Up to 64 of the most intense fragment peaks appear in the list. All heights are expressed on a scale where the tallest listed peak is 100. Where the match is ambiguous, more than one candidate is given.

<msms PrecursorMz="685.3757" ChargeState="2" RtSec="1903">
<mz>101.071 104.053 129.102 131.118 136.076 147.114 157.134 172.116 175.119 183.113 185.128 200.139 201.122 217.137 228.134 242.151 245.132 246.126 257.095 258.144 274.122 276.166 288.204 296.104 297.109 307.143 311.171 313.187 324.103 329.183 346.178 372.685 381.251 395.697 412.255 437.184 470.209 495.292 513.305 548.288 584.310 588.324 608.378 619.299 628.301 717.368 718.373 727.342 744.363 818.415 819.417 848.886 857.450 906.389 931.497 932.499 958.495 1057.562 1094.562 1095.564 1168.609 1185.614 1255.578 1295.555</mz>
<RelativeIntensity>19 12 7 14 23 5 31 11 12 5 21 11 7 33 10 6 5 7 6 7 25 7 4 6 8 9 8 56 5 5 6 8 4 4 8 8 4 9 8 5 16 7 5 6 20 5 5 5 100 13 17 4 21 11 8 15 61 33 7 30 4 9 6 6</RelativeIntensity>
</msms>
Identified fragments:
| m/z | ion |
|---|---|
| 175.119 | y1 +R |
| 276.166 | y2 +T |
| 744.363 | y6 |
| 372.685 | y6(2+) |
| 857.450 | y7 +L |
| 958.495 | y8 +T |
| 1057.562 | y9 +V |
| 1185.614 | y10 +Q |
| 185.128 | b2 +AI |
| 313.187 | b3 +Q |
| 412.255 | b4 +V |
| 513.305 | b5 +T |
| 727.342 | y6-NH3 |
| 584.310 | y10-H2O(2+) |
| 495.292 | b5-H2O |
| 608.378 | b6-H2O |
| 157.134 | a2 |
| 183.113 | VT-H2O internal |
| 200.139 | QV-CO internal |
| 201.122 | VT internal |
| 228.134 | QV internal |
| 242.151 | IQ internal |
| 311.171 | QVT-H2O internal |
| 329.183 | QVT internal |
| 101.071 | immonium Q |
Rank 1: AIQVTLPQNETR, 99%
Chemical formula: C58H100N18O20 | Theoretical neutral mass: 1368.7361 Da | Error: +0.5 ppm | Intensity explained: 56% | Cleavages seen: 7 of 11 | Species: Psylliodes chrysocephalus | Precursor neutral mass: 1368.737 Da | Residues whose order the peaks leave open: A1-I2, P7-E10

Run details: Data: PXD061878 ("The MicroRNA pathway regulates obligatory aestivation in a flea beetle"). Sample: Psylliodes chrysocephalus. Recorded for this sample: material: whole body, adult females (pool of 4). The digestion used trypsin. Spectra were recorded on Q Exactive using HCD fragmentation.